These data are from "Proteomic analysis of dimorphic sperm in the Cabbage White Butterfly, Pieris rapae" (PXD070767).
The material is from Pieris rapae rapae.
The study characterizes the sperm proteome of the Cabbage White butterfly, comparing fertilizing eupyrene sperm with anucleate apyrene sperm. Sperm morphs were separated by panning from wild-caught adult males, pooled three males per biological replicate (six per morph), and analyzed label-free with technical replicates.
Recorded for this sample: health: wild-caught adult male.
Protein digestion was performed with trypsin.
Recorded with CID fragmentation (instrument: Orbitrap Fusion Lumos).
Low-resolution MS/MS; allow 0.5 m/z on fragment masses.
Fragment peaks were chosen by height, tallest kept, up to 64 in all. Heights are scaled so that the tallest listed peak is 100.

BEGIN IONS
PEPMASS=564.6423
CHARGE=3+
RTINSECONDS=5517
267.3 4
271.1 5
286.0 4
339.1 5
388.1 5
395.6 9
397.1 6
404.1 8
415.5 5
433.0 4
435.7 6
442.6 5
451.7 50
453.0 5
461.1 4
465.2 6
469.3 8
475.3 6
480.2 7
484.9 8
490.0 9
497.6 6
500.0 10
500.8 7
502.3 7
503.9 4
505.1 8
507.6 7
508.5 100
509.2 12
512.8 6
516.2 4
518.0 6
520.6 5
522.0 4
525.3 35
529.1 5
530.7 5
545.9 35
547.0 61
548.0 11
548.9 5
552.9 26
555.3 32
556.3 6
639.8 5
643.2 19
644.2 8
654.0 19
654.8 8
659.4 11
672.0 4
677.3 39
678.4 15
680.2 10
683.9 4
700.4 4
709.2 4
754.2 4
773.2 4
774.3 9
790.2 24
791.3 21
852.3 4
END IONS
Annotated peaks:
480.2	y4
643.2	y5
790.2	y6
395.6	y6^2
508.5	y8^2
465.2	b4
677.3	b6
774.3	b7
451.7	b8^2
525.3	b9^2
659.4	b6-H2O
644.2	y5 M+1
678.4	b6 M+1
First choice: LLHTVLPQFYEGFK
ID confidence: near certain
Not ruled out: -
PTMs: none | Formula: C83H122N18O20 | Monoisotopic mass: 1690.9083 Da | Mass error: -1.9 ppm | Cleavages seen: 6 of 13 | Observed mass: 1690.905 Da